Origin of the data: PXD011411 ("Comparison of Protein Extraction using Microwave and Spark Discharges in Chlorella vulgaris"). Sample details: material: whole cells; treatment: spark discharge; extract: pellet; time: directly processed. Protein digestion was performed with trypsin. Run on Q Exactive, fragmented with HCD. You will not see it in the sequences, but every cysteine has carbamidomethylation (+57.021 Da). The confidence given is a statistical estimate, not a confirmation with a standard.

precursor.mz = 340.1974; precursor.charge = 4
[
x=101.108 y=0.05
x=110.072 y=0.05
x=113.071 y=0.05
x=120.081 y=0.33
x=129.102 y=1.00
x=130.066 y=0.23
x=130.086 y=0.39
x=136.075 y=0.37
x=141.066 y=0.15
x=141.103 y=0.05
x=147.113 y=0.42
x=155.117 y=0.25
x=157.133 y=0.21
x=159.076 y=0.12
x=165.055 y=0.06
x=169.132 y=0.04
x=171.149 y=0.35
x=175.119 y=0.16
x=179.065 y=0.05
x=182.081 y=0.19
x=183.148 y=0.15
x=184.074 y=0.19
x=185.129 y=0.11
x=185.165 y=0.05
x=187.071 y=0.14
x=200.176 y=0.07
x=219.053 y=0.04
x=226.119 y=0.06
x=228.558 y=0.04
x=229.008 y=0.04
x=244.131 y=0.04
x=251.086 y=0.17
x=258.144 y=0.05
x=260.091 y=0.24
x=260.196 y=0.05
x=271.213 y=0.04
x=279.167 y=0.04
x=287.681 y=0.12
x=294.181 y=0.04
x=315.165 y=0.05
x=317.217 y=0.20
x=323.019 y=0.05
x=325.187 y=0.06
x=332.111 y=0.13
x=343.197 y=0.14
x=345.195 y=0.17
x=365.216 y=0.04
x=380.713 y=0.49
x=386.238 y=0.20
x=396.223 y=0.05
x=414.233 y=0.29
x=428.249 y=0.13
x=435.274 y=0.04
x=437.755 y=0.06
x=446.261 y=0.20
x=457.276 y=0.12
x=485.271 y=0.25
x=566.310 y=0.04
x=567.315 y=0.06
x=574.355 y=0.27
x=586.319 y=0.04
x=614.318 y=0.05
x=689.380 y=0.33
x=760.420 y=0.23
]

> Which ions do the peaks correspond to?
129.102 y1-H2O
380.713 y7^2
147.113 y1
130.086 y1-NH3
689.380 y6
414.233 b4
574.355 y5
485.271 b5
760.420 y7
317.217 y3
446.261 y4
386.238 a4
345.195 y6^2
343.197 b3
428.249 y4-H2O
457.276 a5
287.681 y5^2
200.176 a2
325.187 b3-H2O
315.165 ADK internal
260.196 y2
396.223 b4-H2O
101.108 a1
279.167 y5-NH3^2

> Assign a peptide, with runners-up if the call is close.
KVDAALADKEGLK (near certain, 99%)